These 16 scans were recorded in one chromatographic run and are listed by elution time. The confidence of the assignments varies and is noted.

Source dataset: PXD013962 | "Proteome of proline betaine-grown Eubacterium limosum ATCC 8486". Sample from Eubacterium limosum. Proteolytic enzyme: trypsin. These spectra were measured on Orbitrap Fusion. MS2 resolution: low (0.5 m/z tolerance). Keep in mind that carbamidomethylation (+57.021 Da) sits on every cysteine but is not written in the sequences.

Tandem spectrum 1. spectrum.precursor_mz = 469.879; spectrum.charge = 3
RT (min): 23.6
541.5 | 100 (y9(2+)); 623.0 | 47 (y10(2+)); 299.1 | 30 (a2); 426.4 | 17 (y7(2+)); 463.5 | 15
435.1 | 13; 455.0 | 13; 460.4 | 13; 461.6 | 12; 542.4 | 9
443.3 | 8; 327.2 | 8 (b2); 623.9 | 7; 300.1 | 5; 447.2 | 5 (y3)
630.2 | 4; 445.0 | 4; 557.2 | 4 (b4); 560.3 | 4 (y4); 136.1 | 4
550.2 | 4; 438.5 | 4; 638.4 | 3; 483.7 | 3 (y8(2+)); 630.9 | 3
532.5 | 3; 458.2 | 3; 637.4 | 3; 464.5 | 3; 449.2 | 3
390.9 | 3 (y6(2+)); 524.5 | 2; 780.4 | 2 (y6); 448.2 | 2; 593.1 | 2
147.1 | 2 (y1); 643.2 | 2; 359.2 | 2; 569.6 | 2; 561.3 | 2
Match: YYDDAGYLYHK
Confidence: 99%
Calculated monoisotopic mass: 1406.6143 Da
Intensity explained: 60%
Precursor neutral mass: 1406.615 Da

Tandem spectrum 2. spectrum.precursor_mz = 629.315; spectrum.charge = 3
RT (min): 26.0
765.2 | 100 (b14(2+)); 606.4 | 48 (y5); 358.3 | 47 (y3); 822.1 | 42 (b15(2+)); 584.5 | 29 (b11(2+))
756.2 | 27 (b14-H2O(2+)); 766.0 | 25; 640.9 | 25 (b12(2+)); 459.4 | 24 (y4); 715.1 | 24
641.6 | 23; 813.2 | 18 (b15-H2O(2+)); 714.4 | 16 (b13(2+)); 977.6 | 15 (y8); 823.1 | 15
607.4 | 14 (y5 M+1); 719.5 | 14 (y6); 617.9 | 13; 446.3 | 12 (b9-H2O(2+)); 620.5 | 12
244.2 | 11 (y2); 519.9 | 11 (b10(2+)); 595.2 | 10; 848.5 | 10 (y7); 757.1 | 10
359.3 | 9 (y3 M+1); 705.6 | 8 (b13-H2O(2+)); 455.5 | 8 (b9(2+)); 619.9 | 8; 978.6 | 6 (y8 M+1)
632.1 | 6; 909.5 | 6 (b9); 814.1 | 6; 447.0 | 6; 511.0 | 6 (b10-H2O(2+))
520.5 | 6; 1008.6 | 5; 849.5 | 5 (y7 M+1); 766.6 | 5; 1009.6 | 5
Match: SHIAEQGSVEEIFTNPK
Confidence: 90%
Calculated monoisotopic mass: 1884.9218 Da
Intensity explained: 74%
Precursor neutral mass: 1884.923 Da

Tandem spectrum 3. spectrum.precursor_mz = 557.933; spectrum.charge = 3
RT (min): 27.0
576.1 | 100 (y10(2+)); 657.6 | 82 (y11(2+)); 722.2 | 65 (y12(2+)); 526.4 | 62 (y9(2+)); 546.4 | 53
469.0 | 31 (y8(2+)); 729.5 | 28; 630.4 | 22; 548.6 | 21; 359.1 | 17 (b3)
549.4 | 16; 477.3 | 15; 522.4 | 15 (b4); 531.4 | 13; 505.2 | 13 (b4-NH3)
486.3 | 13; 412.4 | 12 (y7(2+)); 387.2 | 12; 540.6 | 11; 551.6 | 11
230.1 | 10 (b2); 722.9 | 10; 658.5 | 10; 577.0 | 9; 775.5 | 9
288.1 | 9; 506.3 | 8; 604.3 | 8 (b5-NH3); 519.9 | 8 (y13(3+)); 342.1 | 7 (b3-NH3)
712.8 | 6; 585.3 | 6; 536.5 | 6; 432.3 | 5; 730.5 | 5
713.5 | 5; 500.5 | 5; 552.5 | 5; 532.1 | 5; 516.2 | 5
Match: DNEYVDIPHEALEK
Confidence: 90%
Calculated monoisotopic mass: 1670.7788 Da
Intensity explained: 57%
Precursor neutral mass: 1670.777 Da

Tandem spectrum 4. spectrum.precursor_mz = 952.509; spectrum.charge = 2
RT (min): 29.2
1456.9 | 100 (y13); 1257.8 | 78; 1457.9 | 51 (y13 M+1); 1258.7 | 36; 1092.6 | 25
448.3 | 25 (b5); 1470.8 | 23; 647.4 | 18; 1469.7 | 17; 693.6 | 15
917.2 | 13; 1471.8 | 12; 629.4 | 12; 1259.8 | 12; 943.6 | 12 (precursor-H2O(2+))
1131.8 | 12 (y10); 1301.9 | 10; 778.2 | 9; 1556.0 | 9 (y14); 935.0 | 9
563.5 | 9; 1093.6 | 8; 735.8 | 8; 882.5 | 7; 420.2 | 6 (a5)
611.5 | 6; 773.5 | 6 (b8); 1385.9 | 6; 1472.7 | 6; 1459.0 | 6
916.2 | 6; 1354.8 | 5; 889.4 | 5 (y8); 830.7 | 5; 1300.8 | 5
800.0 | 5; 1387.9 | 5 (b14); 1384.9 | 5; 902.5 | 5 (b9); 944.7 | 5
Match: GPGHVPLDEIATTVQLEK
Confidence: 90%
Calculated monoisotopic mass: 1903.0051 Da
Intensity explained: 38%
Precursor neutral mass: 1903.003 Da

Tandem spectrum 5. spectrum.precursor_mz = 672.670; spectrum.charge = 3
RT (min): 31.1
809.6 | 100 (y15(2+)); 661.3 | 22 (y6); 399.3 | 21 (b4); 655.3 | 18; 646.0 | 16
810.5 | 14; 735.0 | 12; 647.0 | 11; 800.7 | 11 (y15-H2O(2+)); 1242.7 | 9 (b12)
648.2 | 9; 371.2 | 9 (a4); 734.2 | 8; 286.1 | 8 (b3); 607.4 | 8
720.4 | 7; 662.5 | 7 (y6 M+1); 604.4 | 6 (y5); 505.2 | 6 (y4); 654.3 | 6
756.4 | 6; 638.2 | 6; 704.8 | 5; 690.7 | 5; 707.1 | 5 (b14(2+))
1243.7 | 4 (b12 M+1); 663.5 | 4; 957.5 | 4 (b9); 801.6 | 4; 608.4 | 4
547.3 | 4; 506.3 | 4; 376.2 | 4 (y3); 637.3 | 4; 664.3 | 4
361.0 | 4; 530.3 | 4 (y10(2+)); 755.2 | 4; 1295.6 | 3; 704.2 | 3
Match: VDAIPADQM[Oxidation]GLDIGVETQK
Confidence: 70%
Competing matches: VDAIPSDQMGLDIGVETQK [30%]
More than one sequence is compatible with the scan.
Precursor neutral mass: 2014.988 Da

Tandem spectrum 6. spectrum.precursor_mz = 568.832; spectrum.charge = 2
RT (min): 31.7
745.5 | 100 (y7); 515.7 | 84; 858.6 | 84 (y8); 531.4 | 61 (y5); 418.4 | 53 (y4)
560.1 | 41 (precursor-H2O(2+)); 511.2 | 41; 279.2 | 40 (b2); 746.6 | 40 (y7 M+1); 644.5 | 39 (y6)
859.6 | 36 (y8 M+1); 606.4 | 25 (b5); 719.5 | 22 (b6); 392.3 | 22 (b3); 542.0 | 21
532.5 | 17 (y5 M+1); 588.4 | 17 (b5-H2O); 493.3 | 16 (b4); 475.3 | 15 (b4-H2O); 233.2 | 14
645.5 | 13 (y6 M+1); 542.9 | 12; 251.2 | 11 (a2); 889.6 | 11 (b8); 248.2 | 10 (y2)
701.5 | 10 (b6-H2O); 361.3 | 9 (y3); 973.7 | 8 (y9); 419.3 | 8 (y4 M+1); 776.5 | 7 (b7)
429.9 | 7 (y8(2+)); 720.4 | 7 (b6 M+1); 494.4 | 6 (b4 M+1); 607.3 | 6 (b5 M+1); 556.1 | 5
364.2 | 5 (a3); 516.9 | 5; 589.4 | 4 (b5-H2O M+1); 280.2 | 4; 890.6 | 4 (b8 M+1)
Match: YDITLIGITK
Confidence: 99%
Calculated monoisotopic mass: 1135.6489 Da
Intensity explained: 80%
Precursor neutral mass: 1135.649 Da

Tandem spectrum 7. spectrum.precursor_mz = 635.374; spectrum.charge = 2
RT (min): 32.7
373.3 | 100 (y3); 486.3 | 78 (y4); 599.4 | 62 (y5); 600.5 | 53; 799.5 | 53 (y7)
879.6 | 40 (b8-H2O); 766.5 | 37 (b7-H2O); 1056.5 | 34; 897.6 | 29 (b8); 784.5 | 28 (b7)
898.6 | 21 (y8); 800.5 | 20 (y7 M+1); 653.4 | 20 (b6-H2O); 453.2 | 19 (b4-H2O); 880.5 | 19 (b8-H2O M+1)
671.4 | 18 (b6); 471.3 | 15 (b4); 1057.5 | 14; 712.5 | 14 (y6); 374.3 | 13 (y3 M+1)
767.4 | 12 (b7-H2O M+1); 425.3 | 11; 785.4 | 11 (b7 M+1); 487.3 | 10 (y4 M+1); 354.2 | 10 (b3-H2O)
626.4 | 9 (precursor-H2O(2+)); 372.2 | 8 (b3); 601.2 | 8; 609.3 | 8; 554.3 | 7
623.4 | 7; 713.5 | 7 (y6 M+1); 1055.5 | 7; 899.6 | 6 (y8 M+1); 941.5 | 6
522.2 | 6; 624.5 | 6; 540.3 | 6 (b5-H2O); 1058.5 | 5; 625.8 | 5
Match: EELVSIIIPTR
Confidence: 99%
Calculated monoisotopic mass: 1268.7340 Da
Intensity explained: 79%
Precursor neutral mass: 1268.733 Da

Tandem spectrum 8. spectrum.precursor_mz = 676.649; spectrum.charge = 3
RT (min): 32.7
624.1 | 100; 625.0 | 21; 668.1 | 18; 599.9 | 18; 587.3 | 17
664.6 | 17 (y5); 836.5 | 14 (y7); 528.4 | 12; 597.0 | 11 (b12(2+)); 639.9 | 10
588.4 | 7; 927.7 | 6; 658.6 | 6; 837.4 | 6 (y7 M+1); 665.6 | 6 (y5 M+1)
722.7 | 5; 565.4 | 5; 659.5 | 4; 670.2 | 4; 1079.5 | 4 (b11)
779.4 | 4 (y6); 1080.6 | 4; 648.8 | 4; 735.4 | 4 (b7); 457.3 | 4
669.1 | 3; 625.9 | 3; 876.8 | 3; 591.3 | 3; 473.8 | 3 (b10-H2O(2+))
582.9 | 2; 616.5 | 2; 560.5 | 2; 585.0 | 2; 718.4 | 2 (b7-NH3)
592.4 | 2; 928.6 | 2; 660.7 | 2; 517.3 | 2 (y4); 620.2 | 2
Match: QADGSYLGTADIGDFDNIR
Confidence: 90%
Calculated monoisotopic mass: 2026.9232 Da
Intensity explained: 21%
Precursor neutral mass: 2026.925 Da

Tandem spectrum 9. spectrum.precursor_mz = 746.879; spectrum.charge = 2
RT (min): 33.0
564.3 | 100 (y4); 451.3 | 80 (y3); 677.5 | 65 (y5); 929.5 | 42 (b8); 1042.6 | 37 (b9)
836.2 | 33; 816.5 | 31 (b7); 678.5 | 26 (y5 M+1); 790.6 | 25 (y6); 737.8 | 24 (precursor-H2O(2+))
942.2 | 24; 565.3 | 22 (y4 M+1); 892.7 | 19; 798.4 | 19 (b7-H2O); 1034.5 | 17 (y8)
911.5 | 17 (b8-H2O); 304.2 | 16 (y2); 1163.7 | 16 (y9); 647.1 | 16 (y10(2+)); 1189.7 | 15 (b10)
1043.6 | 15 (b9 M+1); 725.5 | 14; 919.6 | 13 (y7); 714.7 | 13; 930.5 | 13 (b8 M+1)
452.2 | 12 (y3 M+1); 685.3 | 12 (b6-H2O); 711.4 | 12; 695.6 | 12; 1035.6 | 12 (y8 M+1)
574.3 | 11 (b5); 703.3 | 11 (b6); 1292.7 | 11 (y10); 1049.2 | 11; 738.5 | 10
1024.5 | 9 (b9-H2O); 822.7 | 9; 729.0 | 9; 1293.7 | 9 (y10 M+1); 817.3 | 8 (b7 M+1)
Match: LSEEDEIILFER
Confidence: 99%
Calculated monoisotopic mass: 1491.7457 Da
Intensity explained: 81%
Precursor neutral mass: 1491.743 Da

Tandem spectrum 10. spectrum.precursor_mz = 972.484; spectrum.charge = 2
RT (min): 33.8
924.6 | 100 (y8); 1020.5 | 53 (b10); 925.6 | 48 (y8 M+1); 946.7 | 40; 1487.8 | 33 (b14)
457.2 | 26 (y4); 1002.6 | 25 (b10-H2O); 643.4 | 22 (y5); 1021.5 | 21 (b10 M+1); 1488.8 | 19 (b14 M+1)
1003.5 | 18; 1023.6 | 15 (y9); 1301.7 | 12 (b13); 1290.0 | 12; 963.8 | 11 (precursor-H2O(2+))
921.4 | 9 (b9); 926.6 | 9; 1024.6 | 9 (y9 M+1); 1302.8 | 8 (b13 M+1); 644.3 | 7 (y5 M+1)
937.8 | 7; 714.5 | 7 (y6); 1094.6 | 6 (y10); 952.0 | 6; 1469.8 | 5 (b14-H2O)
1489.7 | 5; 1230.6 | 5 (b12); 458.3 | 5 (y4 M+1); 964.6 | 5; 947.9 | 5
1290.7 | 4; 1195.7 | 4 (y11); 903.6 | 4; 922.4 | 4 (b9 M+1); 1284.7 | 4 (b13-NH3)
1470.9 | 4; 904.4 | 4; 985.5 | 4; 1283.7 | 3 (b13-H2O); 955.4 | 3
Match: DFVDGSQTAVPLAWPANR
Confidence: 90%
Calculated monoisotopic mass: 1942.9537 Da
Intensity explained: 78%
Precursor neutral mass: 1942.953 Da

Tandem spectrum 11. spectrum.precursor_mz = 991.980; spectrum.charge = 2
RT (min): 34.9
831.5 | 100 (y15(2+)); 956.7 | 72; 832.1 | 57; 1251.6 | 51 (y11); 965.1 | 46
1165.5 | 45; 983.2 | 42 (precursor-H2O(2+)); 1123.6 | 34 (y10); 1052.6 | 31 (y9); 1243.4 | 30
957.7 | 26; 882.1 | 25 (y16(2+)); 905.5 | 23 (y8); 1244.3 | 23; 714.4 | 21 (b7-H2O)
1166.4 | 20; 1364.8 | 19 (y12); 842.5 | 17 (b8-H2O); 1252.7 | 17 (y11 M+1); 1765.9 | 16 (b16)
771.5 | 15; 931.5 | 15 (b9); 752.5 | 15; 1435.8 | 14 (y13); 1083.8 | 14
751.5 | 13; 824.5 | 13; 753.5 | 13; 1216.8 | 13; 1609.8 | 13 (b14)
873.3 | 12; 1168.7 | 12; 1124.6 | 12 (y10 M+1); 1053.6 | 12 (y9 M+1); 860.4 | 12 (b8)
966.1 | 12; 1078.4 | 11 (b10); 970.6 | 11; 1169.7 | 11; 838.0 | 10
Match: GYTPEAIQAFCEEIGVAK
Confidence: 99%
Calculated monoisotopic mass: 1981.9455 Da
Intensity explained: 50%
Precursor neutral mass: 1981.945 Da

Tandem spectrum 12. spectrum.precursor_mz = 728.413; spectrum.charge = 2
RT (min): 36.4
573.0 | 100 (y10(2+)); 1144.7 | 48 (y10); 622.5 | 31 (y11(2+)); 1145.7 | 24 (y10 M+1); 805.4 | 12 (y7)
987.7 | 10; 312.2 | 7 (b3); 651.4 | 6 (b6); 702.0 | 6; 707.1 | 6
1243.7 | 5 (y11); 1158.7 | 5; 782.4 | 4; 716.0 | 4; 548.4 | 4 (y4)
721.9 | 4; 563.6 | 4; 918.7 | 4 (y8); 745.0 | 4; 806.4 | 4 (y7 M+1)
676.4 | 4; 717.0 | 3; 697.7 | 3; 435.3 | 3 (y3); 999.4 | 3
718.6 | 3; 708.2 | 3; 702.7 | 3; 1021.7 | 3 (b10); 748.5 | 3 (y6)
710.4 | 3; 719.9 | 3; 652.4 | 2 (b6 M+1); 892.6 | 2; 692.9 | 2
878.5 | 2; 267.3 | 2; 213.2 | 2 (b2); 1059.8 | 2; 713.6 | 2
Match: LVVPEIGSLIEMR
Confidence: 99%
Calculated monoisotopic mass: 1454.8167 Da
Intensity explained: 75%
Precursor neutral mass: 1454.811 Da

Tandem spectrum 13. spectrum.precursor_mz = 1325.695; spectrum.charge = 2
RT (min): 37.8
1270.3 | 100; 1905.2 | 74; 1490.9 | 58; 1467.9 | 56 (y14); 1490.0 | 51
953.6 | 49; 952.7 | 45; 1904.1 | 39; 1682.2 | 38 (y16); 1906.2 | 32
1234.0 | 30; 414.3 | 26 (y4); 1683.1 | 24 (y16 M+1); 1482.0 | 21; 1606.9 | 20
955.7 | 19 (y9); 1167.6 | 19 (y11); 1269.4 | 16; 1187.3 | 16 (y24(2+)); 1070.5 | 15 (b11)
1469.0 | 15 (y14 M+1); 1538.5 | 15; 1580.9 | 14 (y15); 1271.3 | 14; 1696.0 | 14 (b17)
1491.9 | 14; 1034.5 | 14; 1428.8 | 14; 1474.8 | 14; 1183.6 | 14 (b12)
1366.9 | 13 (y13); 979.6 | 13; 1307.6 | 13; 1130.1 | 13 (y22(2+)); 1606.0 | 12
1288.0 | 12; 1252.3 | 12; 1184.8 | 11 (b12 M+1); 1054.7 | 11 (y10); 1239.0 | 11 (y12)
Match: NYGGGYSGNVTITQALVNSLNIPAVK
Confidence: 90%
Calculated monoisotopic mass: 2649.3762 Da
Intensity explained: 33%
Precursor neutral mass: 2649.375 Da

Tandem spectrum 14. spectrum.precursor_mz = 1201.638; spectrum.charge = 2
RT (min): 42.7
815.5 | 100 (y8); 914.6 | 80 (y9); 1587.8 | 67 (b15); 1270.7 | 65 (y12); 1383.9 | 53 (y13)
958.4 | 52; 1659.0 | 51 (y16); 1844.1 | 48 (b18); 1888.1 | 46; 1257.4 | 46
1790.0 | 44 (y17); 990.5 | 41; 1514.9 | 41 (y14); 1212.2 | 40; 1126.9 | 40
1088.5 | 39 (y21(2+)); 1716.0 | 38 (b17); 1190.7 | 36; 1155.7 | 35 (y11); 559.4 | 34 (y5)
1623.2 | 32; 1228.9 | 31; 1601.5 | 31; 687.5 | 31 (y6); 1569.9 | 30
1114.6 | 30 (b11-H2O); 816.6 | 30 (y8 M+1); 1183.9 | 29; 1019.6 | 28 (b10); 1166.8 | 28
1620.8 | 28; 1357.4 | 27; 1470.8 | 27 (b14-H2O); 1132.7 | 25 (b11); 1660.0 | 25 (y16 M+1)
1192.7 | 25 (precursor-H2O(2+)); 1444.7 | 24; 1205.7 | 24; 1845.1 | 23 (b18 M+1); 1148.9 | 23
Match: LLTEGVMGSMIDQIVGAQALIDK
Confidence: 99%
Calculated monoisotopic mass: 2401.2597 Da
Intensity explained: 61%
Precursor neutral mass: 2401.261 Da

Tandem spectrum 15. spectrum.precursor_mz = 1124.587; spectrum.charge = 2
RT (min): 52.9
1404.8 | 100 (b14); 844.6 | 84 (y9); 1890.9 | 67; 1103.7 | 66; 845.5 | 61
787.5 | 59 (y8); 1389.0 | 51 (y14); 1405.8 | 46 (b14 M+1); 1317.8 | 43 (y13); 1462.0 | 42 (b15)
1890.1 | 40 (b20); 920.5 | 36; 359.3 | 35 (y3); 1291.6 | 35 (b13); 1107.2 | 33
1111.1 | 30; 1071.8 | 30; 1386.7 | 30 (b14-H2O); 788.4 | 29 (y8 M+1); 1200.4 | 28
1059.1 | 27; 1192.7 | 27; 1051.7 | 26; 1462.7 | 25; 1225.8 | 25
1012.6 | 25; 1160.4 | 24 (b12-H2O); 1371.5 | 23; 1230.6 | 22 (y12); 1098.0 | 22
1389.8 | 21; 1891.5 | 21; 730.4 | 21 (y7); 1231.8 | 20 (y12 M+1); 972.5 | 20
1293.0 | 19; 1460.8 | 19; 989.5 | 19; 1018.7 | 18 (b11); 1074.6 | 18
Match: GIAMEVSTAASCLIGGSNAVIVK
Confidence: 90%
Calculated monoisotopic mass: 2247.1603 Da
Intensity explained: 50%
Precursor neutral mass: 2247.159 Da

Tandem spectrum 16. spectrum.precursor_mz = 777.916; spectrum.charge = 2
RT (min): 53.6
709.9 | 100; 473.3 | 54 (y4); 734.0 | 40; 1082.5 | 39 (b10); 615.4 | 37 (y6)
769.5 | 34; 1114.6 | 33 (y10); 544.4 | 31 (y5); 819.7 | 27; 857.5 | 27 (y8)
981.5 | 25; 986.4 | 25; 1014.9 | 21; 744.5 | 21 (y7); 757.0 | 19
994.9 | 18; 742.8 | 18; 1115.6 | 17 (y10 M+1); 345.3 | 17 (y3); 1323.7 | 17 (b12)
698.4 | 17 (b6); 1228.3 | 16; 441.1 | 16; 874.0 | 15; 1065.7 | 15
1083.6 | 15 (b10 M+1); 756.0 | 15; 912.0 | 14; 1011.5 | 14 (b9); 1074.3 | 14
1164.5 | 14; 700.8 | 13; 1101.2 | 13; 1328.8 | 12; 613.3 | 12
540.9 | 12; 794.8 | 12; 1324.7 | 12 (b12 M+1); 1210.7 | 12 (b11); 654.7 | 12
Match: NLNVQELEAAQLGR
Confidence: 99%
Calculated monoisotopic mass: 1553.8162 Da
Intensity explained: 41%
Precursor neutral mass: 1553.817 Da